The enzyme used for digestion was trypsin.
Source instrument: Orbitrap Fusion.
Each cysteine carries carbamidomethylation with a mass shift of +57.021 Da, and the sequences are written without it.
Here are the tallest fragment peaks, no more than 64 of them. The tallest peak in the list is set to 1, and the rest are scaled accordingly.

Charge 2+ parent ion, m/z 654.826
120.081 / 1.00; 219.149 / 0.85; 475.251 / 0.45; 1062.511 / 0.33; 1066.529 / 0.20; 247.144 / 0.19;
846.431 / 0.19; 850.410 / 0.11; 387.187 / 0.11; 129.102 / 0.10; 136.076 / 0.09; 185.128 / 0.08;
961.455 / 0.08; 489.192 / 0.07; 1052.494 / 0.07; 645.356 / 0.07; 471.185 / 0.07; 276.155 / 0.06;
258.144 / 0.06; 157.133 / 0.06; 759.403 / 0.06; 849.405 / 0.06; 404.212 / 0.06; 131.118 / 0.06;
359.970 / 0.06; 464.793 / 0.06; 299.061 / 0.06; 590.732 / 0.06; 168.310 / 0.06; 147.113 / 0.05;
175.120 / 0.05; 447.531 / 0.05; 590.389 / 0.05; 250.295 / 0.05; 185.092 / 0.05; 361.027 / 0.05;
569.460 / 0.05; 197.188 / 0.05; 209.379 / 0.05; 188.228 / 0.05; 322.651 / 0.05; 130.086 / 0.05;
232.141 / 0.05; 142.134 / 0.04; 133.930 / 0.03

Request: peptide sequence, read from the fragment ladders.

A neutral mass of 1307.637 Da follows from the precursor at m/z 654.826 with charge 2+.

The y ladder begins at 19.018 (water plus a proton) and is read from the C-terminus:
y1 147.113: +128.095 = K
y2 276.155: +129.042 = E
y3 404.212: +128.057 = Q
y4 475.251: +71.039 = A
y6 645.356: +170.105 = a mass that would fit A + V, or G + L/I
y7 759.403: +114.047 = N
y8 846.431: +87.028 = S
y9 961.455: +115.024 = D
y10 1062.511: +101.056 = T
From the last y ion to the whole peptide (MH+): 246.13 = a mass that would fit F + V

Together the steps give <gap 246.13>TDSN<gap 170.105>AQEK, with each open stretch written as its mass.

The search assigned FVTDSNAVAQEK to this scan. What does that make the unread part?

246.13: FV, 246.137 by calculation
170.105: AV, 170.106 by calculation
Whole peptide: calculated 1307.636 Da, measured 1307.637.

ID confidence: 99%
Ion assignments: [(120.081, "Imm-F"), (129.102, "y1-H2O"), (130.086, "y1-NH3"), (147.113, "y1"), (219.149, "a2"), (247.144, "b2"), (258.144, "y2-H2O"), (276.155, "y2"), (387.187, "y3-NH3"), (404.212, "y3"), (475.251, "y4"), (645.356, "y6"), (759.403, "y7"), (846.431, "y8"), (961.455, "y9"), (1062.511, "y10")]